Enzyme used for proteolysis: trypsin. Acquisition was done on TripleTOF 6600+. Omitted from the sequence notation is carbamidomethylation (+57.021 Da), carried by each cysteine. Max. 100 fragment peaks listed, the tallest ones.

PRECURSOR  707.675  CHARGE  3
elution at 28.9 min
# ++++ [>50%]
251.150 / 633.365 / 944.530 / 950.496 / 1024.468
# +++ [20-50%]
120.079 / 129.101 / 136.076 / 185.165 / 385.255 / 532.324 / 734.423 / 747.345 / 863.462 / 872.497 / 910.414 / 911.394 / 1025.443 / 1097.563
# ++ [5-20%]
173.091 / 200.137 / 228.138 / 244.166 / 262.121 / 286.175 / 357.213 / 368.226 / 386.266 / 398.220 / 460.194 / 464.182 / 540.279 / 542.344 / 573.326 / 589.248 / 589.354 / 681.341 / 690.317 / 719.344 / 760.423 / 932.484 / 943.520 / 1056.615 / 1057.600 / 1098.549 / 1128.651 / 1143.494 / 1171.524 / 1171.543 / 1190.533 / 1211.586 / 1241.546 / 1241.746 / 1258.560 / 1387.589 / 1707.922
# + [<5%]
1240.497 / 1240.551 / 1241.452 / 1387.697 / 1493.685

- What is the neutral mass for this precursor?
  Computed: 2120.003 Da. Method: (m/z − 1.00728) × 3.

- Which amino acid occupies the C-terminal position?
  Arginine, i.e. R.

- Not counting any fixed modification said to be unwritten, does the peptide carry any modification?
  The answer is no.

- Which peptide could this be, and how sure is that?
  LHFYEGYNFSETTFPIR (secure)

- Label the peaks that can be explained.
  y8 950.496, b8 1024.468, b2 251.150, y5 633.365, y7 863.462, y4 532.324, F immonium 120.079, b7 910.414, b6 747.345, y6 734.423, Y immonium 136.076, y9 1097.563, y3 385.255, b3 398.220, y8-H2O 932.484, b9 1171.524, y3-NH3 368.226, b5 690.317, b10 1258.560, int(NF) 262.121, y9-H2O++ 540.279, y10 1211.586, b10-NH3 1241.546, b11 1387.589, b10-H2O 1240.551